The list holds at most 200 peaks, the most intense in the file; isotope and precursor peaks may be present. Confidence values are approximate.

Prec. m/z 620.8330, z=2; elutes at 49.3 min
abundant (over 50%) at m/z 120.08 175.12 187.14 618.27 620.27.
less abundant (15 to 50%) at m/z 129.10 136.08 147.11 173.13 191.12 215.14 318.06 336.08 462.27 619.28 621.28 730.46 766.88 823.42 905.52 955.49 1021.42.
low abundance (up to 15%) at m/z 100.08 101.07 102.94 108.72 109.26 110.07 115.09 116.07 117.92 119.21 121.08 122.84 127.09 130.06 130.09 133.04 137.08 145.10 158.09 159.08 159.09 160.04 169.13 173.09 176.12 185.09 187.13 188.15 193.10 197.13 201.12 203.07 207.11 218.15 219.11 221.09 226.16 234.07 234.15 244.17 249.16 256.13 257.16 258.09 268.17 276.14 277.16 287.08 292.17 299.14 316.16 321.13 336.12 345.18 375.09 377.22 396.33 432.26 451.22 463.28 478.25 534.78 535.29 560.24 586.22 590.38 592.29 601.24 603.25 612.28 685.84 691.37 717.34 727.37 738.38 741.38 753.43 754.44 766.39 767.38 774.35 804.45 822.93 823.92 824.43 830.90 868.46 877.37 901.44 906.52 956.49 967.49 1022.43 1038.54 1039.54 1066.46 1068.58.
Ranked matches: {"ATLSDYKPFAK": "99%"}
Modifications: none; Formula: C58H89N13O17; Mass error: +1.2 ppm; Intensity explained: 27%; Bond coverage: 8 of 10; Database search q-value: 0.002; Protein match: Beta-2-glycoprotein 1 (APOH, A0A6J2FP10); Residues: 151-161; Species: Zalophus californianus; Termini: one end was not made by the enzyme
Ions assigned:
* 147.11 = y1
* 218.15 = y2
* 462.27 = y4
* 590.38 = y5
* 753.43 = y6
* 377.22 = y6++
* 868.46 = y7
* 955.49 = y8
* 478.25 = y8++
* 1068.58 = y9
* 534.78 = y9++
* 173.09 = b2
* 129.10 = y1-H2O
* 130.09 = y1-NH3
* 201.12 = y2-NH3
* 268.17 = b3-H2O
* 145.10 = a2
* 120.08 = immonium F
* 136.08 = immonium Y
* 121.08 = immonium F isotope
* 137.08 = immonium Y isotope
* 463.28 = y4 isotope
* 535.29 = y9++ isotope
* 754.44 = y6 isotope
* 956.49 = y8 isotope

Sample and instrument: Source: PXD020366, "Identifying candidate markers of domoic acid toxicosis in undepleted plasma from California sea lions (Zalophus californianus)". Organism of origin: Zalophus californianus. The enzyme used for digestion was trypsin. Recorded on Orbitrap Fusion Lumos.